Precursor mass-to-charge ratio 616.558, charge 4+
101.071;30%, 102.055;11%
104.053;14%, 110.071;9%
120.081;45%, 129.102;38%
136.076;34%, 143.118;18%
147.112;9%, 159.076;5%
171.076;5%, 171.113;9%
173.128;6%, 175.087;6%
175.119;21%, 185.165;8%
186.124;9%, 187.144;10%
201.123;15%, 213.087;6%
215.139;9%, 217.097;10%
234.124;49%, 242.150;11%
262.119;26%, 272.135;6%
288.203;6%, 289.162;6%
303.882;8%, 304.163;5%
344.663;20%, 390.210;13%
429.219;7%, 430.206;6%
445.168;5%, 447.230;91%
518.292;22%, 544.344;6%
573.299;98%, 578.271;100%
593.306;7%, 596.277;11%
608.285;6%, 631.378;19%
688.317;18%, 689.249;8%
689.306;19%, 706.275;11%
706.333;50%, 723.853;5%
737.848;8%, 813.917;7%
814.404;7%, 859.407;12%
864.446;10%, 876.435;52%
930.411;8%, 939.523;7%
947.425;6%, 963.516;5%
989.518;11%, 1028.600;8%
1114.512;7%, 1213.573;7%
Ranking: {"NFSDNQLQEGKNVIGLQMGTNR": "very high"}
Modified residues: none; Formula: C102H167N33O36S; Share of listed intensity explained: 63%; Cleavages seen: 12 of 21; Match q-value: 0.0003; Source protein: Transgelin-2 (TAGLN2, P37802); Neutral mass: 2462.203 Da; Residues the ladder does not order: N1-F2, S3-Q6, L7-Q8, E9-N12, G15-L16
Peak annotations:
101.071;30% "imm Q", 102.055;11% "imm E"
104.053;14% "imm M", 110.071;9% "?"
120.081;45% "imm F", 129.102;38% "?"
136.076;34% "?", 143.118;18% "internal IG-CO"
147.112;9% "?", 159.076;5% "internal GT"
171.076;5% "?", 171.113;9% "internal IG"
173.128;6% "?", 175.087;6% "?"
175.119;21% "y1", 185.165;8% "?"
186.124;9% "internal GK", 187.144;10% "?"
201.123;15% "?", 213.087;6% "?"
215.139;9% "?", 217.097;10% "?"
234.124;49% "a2", 242.150;11% "internal QL"
262.119;26% "b2", 272.135;6% "y2-NH3"
288.203;6% "?", 289.162;6% "y2"
303.882;8% "?", 304.163;5% "?"
344.663;20% "y6-H2O^2+", 390.210;13% "y3"
429.219;7% "y4-H2O", 430.206;6% "y4-NH3"
445.168;5% "internal SDNQ", 447.230;91% "y4"
518.292;22% "?", 544.344;6% "?"
573.299;98% "?", 578.271;100% "y5"
593.306;7% "y11-NH3^2+", 596.277;11% "?"
608.285;6% "?", 631.378;19% "?"
688.317;18% "b12^2+", 689.249;8% "b6-NH3"
689.306;19% "y6-NH3", 706.275;11% "b6"
706.333;50% "y6", 723.853;5% "?"
737.848;8% "b13^2+", 813.917;7% "y15-H2O^2+"
814.404;7% "?", 859.407;12% "y8-NH3"
864.446;10% "?", 876.435;52% "y8"
930.411;8% "?", 939.523;7% "?"
947.425;6% "b8", 963.516;5% "?"
989.518;11% "y9", 1028.600;8% "?"
1114.512;7% "?", 1213.573;7% "?"

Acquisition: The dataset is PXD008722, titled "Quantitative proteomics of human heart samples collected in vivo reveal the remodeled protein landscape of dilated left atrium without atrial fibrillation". Organism of origin: Homo sapiens. Sample conditions: material: right atrium biopsy; clinical group: mitral valve regurgitation; fraction: 10. The digesting enzyme was trypsin. The measurements used Q Exactive as the mass spectrometer and HCD for fragmentation.